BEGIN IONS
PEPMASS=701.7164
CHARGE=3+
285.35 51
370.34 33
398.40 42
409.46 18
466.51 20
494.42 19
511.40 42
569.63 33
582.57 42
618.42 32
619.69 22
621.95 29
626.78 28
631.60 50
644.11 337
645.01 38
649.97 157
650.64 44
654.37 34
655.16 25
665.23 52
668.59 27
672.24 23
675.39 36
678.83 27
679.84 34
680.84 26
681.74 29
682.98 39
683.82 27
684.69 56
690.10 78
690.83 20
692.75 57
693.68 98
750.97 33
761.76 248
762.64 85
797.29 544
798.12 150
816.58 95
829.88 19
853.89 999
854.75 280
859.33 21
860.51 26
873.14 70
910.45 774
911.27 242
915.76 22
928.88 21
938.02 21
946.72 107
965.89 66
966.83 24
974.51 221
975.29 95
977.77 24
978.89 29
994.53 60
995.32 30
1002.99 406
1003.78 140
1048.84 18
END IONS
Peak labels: 654.37 = y11++, 761.76 = y13++ +IT, 797.29 = y14++ +A, 853.89 = y15++ +I, 910.45 = y16++ +I, 974.51 = y17++ +Q, 649.97 = y17+++, 1002.99 = y18++ +G, 285.35 = b3 +VGQ, 511.40 = b5 +II
Rank 1: VGQIIAITVEEQGDIDKFK [0.99]
PTMs: none
Calculated mass: 2102.1259 Da
Error: +0.7 ppm
Matched intensity: 53%
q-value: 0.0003
From protein: Acetyltransferase component of pyruvate dehydrogenase complex (SELMODRAFT_121442, D8RIN1)
Residues: 91-109

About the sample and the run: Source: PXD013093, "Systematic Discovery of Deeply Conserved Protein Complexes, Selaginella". The sample derives from Selaginella moellendorffii. Sample details: run type: fraction series; material: green tissue; extract: native protein extract, size exclusion chromatography; fraction: SEC fraction 06. Cleaved with trypsin. Data acquired on Orbitrap Fusion Lumos. Fragment masses are of low resolution, good to about 0.5 m/z.